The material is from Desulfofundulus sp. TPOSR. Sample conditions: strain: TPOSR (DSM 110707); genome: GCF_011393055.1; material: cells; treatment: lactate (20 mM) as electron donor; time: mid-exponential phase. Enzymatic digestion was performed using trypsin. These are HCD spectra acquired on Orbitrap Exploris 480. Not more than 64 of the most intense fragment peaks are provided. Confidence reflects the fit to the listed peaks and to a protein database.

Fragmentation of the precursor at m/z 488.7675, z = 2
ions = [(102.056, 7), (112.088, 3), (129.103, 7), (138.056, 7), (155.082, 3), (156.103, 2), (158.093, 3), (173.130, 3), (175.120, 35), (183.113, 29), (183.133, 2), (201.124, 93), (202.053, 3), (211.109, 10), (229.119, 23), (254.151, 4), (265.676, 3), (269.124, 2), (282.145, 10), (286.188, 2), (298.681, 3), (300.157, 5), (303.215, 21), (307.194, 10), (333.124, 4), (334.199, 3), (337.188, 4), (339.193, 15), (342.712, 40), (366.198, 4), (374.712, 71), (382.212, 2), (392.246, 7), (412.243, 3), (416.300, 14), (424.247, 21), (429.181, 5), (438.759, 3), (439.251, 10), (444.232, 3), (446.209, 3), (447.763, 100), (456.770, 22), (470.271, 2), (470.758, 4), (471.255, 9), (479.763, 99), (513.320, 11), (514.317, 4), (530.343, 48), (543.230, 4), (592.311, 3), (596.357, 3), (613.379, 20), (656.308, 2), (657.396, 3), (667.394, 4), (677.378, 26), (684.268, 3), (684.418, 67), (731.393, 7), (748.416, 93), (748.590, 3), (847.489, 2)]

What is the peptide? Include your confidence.
1) EVAM(+15.99)NIKR - 0.99

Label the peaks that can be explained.
479.763 is p-H2O(2+) | 748.416 is y6 | 201.124 is a2 | 374.712 is y6(2+) | 684.418 is y6-CH4SO | 530.343 is y4 | 342.712 is y6-CH4SO(2+) | 175.120 is y1 | 677.378 is y5 | 229.119 is b2 | 456.770 is p-CH4SO(2+) | 303.215 is y2 | 424.247 is y7(2+) | 613.379 is y5-CH4SO | 339.193 is y5(2+) | 416.300 is y3 | 513.320 is y4-NH3 | 307.194 is y5-CH4SO(2+) | 211.109 is b2-H2O | 282.145 is b3-H2O | 392.246 is y7-CH4SO(2+) | 731.393 is y6-NH3 | 102.056 is a1 | 429.181 is b4-H2O | 300.157 is b3 | 333.124 is int. AM(+15.99)N | 366.198 is y6-NH3(2+) | 543.230 is b5-H2O | 112.088 is immonium R-NH3 | 265.676 is y4(2+) | 446.209 is int. AM(+15.99)NI | 158.093 is y1-NH3 | 656.308 is b6-H2O | 847.489 is y7 | 286.188 is y2-NH3

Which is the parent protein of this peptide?
Small ribosomal subunit protein uS13 (rpsM, A0A1M6GA40, Desulfofundulus thermosubterraneus), residues 73 to 80.